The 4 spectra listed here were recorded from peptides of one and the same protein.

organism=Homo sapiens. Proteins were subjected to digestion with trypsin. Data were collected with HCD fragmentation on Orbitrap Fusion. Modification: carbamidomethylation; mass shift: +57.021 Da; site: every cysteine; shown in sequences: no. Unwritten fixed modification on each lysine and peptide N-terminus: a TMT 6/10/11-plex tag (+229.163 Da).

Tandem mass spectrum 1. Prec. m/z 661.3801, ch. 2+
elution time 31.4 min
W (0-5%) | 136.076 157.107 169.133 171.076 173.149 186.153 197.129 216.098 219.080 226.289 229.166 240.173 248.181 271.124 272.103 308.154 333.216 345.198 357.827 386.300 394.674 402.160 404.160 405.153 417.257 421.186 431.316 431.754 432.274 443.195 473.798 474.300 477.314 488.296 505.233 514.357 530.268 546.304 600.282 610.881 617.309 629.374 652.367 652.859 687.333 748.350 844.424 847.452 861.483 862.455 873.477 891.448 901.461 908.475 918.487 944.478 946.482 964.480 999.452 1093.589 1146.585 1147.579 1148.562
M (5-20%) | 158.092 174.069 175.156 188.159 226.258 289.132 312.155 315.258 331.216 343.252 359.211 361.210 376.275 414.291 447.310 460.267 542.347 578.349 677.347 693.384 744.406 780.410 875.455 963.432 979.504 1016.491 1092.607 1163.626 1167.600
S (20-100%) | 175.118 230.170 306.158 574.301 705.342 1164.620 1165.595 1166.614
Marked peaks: whole tag (230.170); a_1 (315.258); b_1 (343.252); y_1 (376.275); a_2 (386.300); int(AQSD) (402.160); b_2 (414.291); y_2 (447.310); a_3 (514.357); b_3 (542.347); y_3 (578.349); b_4 (629.374); parent-18^2+ (652.367); parent-17^2+ (652.859); y_4 (693.384); b_5 (744.406); y_5 (780.410); a_6 (847.452); b_6 (875.455); y_6-17 (891.448); y_6 (908.475); a_7 (918.487); b_7 (946.482); y_7 (979.504)
Peptide matches:
1. LAQSDMAK, 99%

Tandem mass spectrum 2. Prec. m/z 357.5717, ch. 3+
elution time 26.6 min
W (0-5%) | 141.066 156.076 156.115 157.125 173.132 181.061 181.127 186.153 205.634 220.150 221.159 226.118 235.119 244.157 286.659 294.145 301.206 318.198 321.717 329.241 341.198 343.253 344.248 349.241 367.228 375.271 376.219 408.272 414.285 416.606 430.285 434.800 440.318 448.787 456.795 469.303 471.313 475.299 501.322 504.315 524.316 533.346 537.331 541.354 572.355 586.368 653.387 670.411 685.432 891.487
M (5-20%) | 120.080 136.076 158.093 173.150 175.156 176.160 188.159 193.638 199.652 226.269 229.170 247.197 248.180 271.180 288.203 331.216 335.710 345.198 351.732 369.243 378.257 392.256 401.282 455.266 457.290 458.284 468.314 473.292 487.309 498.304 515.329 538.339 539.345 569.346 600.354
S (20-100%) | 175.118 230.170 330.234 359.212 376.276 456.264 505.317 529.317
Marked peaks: y_1-17 (158.093); y_1 (175.118); b_1^2+ (193.638); whole tag (230.170); y_2-17 (271.180); y_2 (288.203); b_4^2+ (335.710); b_5^2+ (392.256); y_3 (401.282); b_2-17 (468.314); y_4-17 (498.304); y_4 (515.329); b_3-17 (539.345); y_5-17 (569.346); y_5 (586.368); b_4-17 (653.387); b_4 (670.411); y_6 (685.432)
Peptide matches:
1. RVANLLR, 99%

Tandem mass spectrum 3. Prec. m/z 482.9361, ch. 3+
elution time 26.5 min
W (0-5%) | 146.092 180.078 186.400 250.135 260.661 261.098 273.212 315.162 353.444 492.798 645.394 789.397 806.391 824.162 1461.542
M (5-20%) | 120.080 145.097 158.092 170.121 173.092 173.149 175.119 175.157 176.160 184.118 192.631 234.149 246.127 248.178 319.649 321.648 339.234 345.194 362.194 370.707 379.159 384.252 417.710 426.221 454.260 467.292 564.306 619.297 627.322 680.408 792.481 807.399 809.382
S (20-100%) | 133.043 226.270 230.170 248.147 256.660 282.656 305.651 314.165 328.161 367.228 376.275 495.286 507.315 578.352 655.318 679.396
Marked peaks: immonium C(cam) (133.043); int(TA-28) (145.097); int(TA) (173.092); b_1^2+ (184.118); whole tag (230.170); b_2^2+ (248.147); b_3-17^2+ (319.649); b_3^2+ (328.161); a_1 (339.234); b_1 (367.228); y_1 (376.275); b_5-18^2+ (426.221); a_2 (467.292); b_2 (495.286); y_2 (507.315); y_3 (578.352); a_3 (627.322); b_3 (655.318); y_4 (679.396); y_5 (792.481)
Peptide matches:
1. HQCITAMK, 99%

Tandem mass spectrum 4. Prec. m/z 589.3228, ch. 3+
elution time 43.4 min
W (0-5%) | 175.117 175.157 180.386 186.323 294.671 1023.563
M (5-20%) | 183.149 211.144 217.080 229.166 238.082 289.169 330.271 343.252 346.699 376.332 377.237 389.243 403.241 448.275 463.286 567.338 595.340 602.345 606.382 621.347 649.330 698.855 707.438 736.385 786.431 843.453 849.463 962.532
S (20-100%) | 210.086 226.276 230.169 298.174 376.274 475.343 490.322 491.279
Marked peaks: whole tag (230.169); y_1 (376.274); b_1 (377.237); a_2 (463.286); y_2 (475.343); b_2 (491.279); y_3 (606.382); b_5 (786.431); b_6 (843.453)
Peptide matches:
1. FNPPTGTDTMVK, 99%

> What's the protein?
Nuclear pore complex protein Nup98-Nup96 (NUP98, P52948).